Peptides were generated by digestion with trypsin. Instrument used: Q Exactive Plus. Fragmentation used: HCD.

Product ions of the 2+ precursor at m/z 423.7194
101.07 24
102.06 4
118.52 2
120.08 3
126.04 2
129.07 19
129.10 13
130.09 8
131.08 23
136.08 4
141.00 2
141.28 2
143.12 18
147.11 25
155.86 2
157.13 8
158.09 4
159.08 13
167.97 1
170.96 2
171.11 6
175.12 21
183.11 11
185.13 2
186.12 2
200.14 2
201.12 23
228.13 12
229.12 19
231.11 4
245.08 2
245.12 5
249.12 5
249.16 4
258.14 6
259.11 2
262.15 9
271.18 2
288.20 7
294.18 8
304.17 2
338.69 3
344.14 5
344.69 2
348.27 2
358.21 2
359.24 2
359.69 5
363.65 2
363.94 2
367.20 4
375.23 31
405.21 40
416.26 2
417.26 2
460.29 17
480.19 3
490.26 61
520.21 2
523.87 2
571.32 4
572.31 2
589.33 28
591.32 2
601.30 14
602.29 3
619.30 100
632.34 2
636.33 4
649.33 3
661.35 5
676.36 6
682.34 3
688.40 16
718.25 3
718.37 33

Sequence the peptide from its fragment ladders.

Precursor (2+) at m/z 423.7194: neutral mass 845.424 Da.

For the y series, read from the C-terminus and start from water plus a proton (19.018):
y1 175.12: +156.10 = R
y2 262.15: +87.03 = S
y3 375.23: +113.08 = L/I
y4 490.26: +115.03 = D
y5 619.30: +129.04 = E
y6 718.37: +99.07 = V
From the last y ion up to MH+: 128.06 = a gap that could be Q, or A + G

b series, N-terminal residue first, counted from a proton (1.007):
b(n) 129.07: +128.06 = a gap that could be Q, or A + G
b(n) 228.13: +99.06 = V

So far the sequence reads (128.06 Da)VEDLSR, with masses in place of the unread parts. Each L may be isoleucine.

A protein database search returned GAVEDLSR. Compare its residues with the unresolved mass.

128.06: GA, 128.059 by calculation
Total: 845.424 Da calculated, 845.424 Da from the precursor.

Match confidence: 99%
Peaks accounted for: 101.07 is a2, 102.06 is imm(E), 129.07 is b2, 143.12 is int. AV-CO, 158.09 is y1-NH3, 171.11 is int. AV, 175.12 is y1, 183.11 is int. LS-H2O, 200.14 is a3, 201.12 is int. LS, 228.13 is b3, 229.12 is int. VE, 245.08 is int. ED, 245.12 is y2-NH3, 262.15 is y2, 344.14 is int. VED, 358.21 is y3-NH3, 359.69 is y6^2+, 375.23 is y3, 490.26 is y4, 601.30 is y5-H2O, 619.30 is y5, 718.37 is y6